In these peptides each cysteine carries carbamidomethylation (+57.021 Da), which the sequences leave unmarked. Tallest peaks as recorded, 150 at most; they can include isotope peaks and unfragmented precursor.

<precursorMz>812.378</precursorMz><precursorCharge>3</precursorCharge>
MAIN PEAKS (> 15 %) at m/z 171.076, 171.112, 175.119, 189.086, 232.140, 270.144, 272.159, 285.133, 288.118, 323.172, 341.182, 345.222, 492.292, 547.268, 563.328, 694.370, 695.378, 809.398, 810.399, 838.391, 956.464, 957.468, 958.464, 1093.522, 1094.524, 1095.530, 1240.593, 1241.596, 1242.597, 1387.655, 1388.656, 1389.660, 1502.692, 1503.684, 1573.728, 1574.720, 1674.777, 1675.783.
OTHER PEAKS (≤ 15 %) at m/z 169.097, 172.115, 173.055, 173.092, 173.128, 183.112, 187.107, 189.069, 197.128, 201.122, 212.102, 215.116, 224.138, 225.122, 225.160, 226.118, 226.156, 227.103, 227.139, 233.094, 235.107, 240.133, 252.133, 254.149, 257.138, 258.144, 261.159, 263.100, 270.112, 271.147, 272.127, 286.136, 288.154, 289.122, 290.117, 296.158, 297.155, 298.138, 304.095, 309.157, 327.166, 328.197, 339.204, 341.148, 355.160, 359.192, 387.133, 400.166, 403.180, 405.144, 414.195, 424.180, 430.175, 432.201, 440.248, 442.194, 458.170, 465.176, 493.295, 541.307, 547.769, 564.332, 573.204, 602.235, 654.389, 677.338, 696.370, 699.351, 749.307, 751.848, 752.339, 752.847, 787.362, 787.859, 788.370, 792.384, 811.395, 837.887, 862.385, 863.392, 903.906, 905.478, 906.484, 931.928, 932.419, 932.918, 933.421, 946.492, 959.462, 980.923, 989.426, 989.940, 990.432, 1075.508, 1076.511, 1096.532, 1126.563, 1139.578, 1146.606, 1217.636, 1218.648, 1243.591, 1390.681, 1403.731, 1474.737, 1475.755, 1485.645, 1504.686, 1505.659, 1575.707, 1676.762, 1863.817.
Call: AVTSVDGMTADFFHFDMAFLGR
Confidence: firm, 99%
Runners-up: nothing close
PTMs: none
Elemental formula: C110H159N27O32S2
Theoretical neutral mass: 2434.1086 Da
Cleavages seen: 19 of 21
Order not shown by the fragments: A1-V2, G7-M8
Annotation:
m/z 175.119: y1
m/z 232.140: y2
m/z 345.222: y3
m/z 492.292: y4
m/z 563.328: y5
m/z 694.370: y6
m/z 809.398: y7
m/z 956.464: y8
m/z 1093.522: y9
m/z 547.268: y9^2+
m/z 1240.593: y10
m/z 1387.655: y11
m/z 1502.692: y12
m/z 751.848: y12^2+
m/z 1573.728: y13
m/z 787.362: y13^2+
m/z 1674.777: y14
m/z 837.887: y14^2+
m/z 931.928: y16^2+
m/z 989.426: y17^2+
m/z 171.112: b2
m/z 272.159: b3
m/z 359.192: b4
m/z 862.385: b9
m/z 215.116: y2-17
m/z 328.197: y3-17
m/z 677.338: y6-17
m/z 1075.508: y9-18
m/z 1485.645: y12-17
m/z 980.923: y17-17^2+
m/z 254.149: b3-18
m/z 341.182: b4-18
m/z 440.248: b5-18
m/z 169.097: internal SV-18
m/z 171.076: internal TS-18
m/z 173.055: internal DG
m/z 173.092: internal TA
m/z 173.128: internal VT-28
m/z 183.112: internal VT-18
m/z 187.107: internal SV
m/z 189.069: internal GM
m/z 189.086: internal TS
m/z 201.122: internal VT
m/z 233.094: internal MT
m/z 235.107: internal DF-28
m/z 257.138: internal FH-28
m/z 261.159: internal FL
m/z 263.100: internal DF
m/z 270.144: internal VTS-18
m/z 285.133: internal FH
m/z 288.118: internal TAD
m/z 288.154: internal VTS
m/z 290.117: internal GMT
m/z 304.095: internal DGM
m/z 403.180: internal TSVD
m/z 405.144: internal DGMT
m/z 432.201: internal FFH
m/z 465.176: internal FDMA
m/z 172.115: b2 13C
m/z 271.147: internal VTS-18 13C
m/z 286.136: internal FH 13C
m/z 289.122: internal TAD 13C
m/z 493.295: y4 13C
m/z 547.769: y9^2+ 13C
m/z 564.332: y5 13C
m/z 695.378: y6 13C
m/z 787.859: y13^2+ 13C
m/z 810.399: y7 13C
m/z 811.395: y7 13C2
m/z 838.391: y14^2+ 13C
m/z 863.392: b9 13C
m/z 957.468: y8 13C
m/z 958.464: y8 13C2
m/z 959.462: y8 13C3
m/z 1076.511: y9-18 13C
m/z 1094.524: y9 13C
m/z 1095.530: y9 13C2
m/z 1096.532: y9 13C3
m/z 1241.596: y10 13C
m/z 1242.597: y10 13C2
m/z 1243.591: y10 13C3
m/z 1388.656: y11 13C
m/z 1389.660: y11 13C2
m/z 1503.684: y12 13C
m/z 1504.686: y12 13C2
m/z 1574.720: y13 13C
m/z 1675.783: y14 13C

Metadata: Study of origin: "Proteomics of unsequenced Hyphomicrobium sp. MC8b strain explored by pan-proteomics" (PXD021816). Organism of origin: Hyphomicrobium sp. MC8b. Sample conditions: strain: MC8b; material: cells; medium: mineral minimal medium; time: exponential phase; genome: PRJEB40967. enzyme=trypsin. The instrument used was Q Exactive HF.